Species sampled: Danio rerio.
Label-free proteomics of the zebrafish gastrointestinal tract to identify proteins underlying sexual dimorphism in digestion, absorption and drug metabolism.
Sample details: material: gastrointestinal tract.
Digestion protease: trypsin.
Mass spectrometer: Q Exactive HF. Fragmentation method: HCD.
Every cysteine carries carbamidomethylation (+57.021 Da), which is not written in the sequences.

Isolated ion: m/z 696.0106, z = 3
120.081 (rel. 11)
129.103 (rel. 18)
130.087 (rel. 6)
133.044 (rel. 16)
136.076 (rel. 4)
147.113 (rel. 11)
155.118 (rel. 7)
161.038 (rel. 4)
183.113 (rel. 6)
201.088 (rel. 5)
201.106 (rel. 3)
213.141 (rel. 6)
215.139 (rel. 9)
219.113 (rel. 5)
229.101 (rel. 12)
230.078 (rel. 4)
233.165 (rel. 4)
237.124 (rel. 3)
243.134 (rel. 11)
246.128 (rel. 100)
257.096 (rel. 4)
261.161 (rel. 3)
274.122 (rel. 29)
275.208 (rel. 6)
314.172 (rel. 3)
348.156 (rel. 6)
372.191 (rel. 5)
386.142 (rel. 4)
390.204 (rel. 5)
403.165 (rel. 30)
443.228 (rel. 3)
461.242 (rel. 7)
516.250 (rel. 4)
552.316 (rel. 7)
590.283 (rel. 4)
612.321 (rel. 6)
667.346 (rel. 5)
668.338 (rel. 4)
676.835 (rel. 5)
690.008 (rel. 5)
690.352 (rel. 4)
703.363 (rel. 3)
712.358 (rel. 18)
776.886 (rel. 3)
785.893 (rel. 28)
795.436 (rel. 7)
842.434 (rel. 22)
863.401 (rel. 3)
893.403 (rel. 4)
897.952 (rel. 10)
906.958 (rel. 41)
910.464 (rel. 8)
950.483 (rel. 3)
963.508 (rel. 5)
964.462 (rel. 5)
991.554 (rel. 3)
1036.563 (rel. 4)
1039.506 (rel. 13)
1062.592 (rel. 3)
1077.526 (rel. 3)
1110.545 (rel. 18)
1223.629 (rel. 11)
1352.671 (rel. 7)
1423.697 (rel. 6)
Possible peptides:
* CLELFAELAEDKDNYKK | almost certain
Molecular formula: C92H144N22O31S
Calculated mass: 2085.0089 Da
Precursor error: +0.5 ppm
Share of listed intensity explained: 84%
Backbone bonds with an ion: 14 of 16
Protein: Heat shock protein HSP 90-beta (hsp90ab1, O57521)
Position in protein: 411-427
Taxon: Danio rerio
Neutral mass: 2085.010 Da
Matched peaks: 246.128 a2; 906.958 y15^2; 403.165 b3; 274.122 b2; 785.893 y13^2; 842.434 y14^2; 1110.545 y9; 129.103 y1-H2O; 712.358 y12^2; 133.044 a1; 1039.506 y8; 147.113 y1; 120.081 imm F; 1223.629 y10; 243.134 LE internal; 897.952 y15-H2O^2; 215.139 LE-CO internal; 910.464 y7; 552.316 y4; 795.436 y6; 461.242 ELFA internal; 1352.671 y11; 612.321 y10^2; 1423.697 y12; 130.087 y1-NH3; 348.156 FAE internal; 275.208 y2; 676.835 y11^2; 372.191 ELF-H2O internal; 667.346 y5; 201.088 AE internal; 390.204 ELF internal; 690.008 precursor-H2O^3; 219.113 FA internal; 516.250 b4; 136.076 imm Y; 230.078 DN internal; 233.165 LF-CO internal; 261.161 LF internal; 776.886 y13-H2O^2; 863.401 b7; 314.172 AEL internal